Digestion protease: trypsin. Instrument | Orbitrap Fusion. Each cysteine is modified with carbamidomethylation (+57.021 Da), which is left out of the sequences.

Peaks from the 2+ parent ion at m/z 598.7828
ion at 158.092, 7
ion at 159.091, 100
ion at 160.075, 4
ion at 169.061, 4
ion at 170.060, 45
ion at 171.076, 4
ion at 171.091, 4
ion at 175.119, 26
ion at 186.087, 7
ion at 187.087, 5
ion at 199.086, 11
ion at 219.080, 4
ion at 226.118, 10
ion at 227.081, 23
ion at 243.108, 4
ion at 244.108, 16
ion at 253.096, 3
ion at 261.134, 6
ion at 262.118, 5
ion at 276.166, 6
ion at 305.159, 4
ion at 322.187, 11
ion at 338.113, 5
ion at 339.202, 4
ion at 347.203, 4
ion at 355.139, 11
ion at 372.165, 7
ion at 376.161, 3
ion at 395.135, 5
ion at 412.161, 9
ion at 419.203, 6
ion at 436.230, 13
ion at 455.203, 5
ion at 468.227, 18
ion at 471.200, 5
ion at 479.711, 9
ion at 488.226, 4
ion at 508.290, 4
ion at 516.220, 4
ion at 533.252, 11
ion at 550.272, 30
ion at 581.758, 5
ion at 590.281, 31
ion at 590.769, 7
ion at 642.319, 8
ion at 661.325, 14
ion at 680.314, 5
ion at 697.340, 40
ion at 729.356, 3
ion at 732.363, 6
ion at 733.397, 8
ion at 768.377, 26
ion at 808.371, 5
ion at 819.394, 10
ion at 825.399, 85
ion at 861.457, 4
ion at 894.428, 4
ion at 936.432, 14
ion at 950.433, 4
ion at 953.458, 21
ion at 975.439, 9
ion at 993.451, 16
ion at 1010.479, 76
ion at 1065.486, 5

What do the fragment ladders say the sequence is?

Precursor: m/z 598.7828; charge: 2+; neutral mass: 1195.551 Da.

y-ion series, C-terminus onward, starting at 19.018 (water plus a proton):
y1 175.119: +156.101 = R
y2 322.187: +147.068 = F
y3 436.230: +114.043 = N
y4 550.272: +114.042 = N
y5 697.340: +147.068 = F
y6 768.377: +71.037 = A
y7 825.399: +57.022 = G
y8 953.458: +128.059 = Q
y9 1010.479: +57.021 = G
Subtract the last y ion from the whole peptide (MH+): 186.08 = W

With a proton (1.007) as the starting point, the b ladder from the N-terminus reads:
b2 244.108: +243.101 = possibly D + Q, or E + N, or G + W
b3 372.165: +128.057 = Q

matched_peptide = WGQGAFNNFR; calculated_mass = 1195.552 Da.

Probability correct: 99%
Assigned peaks:
mz,ion
158.092,y1-NH3
159.091,imm(W)
175.119,y1
186.087,internal GQ
243.108,internal GQG
244.108,b2
262.118,internal FN
305.159,y2-NH3
322.187,y2
355.139,b3-NH3
372.165,b3
376.161,internal FNN
412.161,b4-NH3
419.203,y3-NH3
436.230,y3
550.272,y4
680.314,y5-NH3
697.340,y5
768.377,y6
808.371,y7-NH3
825.399,y7
936.432,y8-NH3
953.458,y8
993.451,y9-NH3
1010.479,y9